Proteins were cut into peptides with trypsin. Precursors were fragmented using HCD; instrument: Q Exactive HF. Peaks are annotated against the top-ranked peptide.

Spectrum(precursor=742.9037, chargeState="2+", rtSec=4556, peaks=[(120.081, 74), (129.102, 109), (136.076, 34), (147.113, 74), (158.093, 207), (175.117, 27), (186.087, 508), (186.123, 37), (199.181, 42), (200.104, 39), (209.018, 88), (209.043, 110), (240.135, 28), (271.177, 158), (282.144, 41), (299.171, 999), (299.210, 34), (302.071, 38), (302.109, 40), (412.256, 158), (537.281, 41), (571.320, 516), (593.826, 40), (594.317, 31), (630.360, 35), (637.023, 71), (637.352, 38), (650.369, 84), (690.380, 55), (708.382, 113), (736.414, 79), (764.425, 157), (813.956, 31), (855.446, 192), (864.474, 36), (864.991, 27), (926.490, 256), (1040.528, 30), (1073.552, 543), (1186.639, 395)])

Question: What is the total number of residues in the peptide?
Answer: Residues: 13.

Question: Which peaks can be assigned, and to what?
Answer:
147.113	y1 +K
571.320	y5
708.382	y6 +H
855.446	y7 +F
926.490	y8 +A
1073.552	y9 +F
537.281	y9^2
1186.639	y10 +I
593.826	y10^2
650.369	y11^2 +I
186.087	b2 +NA
299.171	b3 +I
412.256	b4 +I
630.360	b6 +FA
129.102	y1-H2O
282.144	b3-NH3
158.093	a2
271.177	a3
200.104	internal-QA
120.081	imm(F)

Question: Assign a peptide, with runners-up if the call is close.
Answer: NAIIFAFHPQAQK [0.99]

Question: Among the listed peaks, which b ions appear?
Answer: b2, b3, b4 and b6.

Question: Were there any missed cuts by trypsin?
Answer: Count: 0.